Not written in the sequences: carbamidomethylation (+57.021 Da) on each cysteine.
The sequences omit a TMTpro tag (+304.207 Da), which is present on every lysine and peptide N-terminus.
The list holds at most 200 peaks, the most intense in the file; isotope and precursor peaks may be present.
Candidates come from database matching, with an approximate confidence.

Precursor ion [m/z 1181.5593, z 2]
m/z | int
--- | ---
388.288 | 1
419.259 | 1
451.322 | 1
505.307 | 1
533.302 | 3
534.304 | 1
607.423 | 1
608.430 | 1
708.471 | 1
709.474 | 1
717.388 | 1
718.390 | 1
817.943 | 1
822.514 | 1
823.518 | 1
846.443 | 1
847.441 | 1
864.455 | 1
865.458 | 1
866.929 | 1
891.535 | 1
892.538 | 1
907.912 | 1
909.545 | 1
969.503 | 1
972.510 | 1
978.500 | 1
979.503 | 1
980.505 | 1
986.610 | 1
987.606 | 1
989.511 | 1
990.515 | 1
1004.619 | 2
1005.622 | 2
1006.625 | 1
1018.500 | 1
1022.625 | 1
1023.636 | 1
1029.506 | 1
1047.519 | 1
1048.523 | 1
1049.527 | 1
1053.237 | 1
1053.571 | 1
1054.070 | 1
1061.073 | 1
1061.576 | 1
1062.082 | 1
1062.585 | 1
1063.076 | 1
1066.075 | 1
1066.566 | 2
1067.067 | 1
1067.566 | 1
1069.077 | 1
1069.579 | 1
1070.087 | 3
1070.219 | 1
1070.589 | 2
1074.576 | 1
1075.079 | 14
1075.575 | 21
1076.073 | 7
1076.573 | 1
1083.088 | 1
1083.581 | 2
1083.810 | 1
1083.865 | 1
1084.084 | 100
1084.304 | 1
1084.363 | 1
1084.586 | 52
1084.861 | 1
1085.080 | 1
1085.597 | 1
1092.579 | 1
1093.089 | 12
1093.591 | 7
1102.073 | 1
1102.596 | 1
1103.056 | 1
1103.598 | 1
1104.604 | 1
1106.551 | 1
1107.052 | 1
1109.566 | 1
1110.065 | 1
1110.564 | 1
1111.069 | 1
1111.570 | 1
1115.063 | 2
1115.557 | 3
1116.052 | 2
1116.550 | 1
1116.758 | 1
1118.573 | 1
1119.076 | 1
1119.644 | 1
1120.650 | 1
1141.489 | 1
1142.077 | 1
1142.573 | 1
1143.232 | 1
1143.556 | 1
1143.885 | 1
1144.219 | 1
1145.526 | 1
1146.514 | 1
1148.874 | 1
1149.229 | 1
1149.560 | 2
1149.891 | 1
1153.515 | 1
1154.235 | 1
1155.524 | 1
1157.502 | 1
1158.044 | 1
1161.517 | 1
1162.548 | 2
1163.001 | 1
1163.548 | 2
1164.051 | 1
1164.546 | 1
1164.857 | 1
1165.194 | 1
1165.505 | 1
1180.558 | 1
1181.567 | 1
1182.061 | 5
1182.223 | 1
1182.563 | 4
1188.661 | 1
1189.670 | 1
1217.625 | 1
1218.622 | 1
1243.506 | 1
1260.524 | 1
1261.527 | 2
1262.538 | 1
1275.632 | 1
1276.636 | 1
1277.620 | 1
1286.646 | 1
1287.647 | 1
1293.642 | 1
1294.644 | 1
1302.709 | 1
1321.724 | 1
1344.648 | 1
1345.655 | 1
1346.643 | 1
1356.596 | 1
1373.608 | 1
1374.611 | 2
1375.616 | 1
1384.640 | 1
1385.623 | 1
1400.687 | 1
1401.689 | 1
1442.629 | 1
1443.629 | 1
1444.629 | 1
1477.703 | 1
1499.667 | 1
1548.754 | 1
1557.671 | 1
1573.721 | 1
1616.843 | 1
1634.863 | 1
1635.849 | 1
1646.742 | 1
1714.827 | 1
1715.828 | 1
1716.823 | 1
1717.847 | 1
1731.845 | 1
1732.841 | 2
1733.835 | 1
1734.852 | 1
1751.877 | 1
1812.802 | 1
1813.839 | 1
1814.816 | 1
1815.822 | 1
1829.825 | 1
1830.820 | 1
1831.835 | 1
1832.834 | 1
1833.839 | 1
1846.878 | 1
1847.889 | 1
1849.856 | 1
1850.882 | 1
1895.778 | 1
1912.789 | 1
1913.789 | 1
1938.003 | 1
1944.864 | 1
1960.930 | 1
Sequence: NNPS(+79.97)FNSDIS(+79.97)NTRK - low; NNPSFNS(+79.97)DIS(+79.97)NTRK - very low
Precursor neutral mass: 2361.104 Da
Peak annotations, taking the likeliest candidate: 419.259 = b1, 451.322 = y1, 505.307 = a2, 533.302 = b2, 534.304 = b2 M+1, 607.423 = y2, 608.430 = y2 M+1, 708.471 = y3, 709.474 = y3 M+1, 822.514 = y4, 823.518 = y4 M+1, 846.443 = b5-H3PO4, 847.441 = b5-H3PO4 M+1, 891.535 = y5-H3PO4, 892.538 = y5-H3PO4 M+1, 989.511 = y5, 990.515 = y5 M+1, 1004.619 = y6-H3PO4, 1005.622 = y6-H3PO4 M+1, 1006.625 = y6-H3PO4 M+2, 1047.519 = b7-H3PO4, 1048.523 = b7-H3PO4 M+1, 1049.527 = b7-H3PO4 M+2, 1102.596 = y6, 1103.598 = y6 M+1, 1104.604 = y6 M+2, 1119.644 = y7-H3PO4, 1120.650 = y7-H3PO4 M+1, 1162.548 = b8-H3PO4, 1163.548 = b8-H3PO4 M+1, 1164.546 = b8-H3PO4 M+2, 1217.625 = y7, 1218.622 = y7 M+1, 1243.506 = b8-NH3, 1260.524 = b8, 1261.527 = b8 M+1, 1262.538 = b8 M+2, 1275.632 = b9-H3PO4, 1276.636 = b9-H3PO4 M+1, 1286.646 = y8-H2O, 1287.647 = y8-NH3, 1356.596 = b9-NH3, 1373.608 = b9, 1400.687 = y9-H2O, 1401.689 = y9-NH3, 1442.629 = b10-H3PO4, 1548.754 = y10-NH3, 1731.845 = y12-H3PO4, 1812.802 = y12-NH3, 1813.839 = b13-H3PO4, 1829.825 = y12

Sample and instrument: The specimen is from Plasmodium falciparum 3D7. Recorded for this sample: strain: 3D7; material: schizonts; treatment: compound 2 for 2 h then washout for 15 min; extract: phosphopeptides (SMOAC TiO2 and Fe-NTA), high pH reversed-phase fraction; tmt mix: PKG-GFP control, pkg T695A and pkg T695E lines (rapamycin treated), 3 biological x 2 technical replicates; fraction: 4. The digesting enzyme was trypsin. The measurements used Orbitrap Eclipse as the mass spectrometer and CID for fragmentation.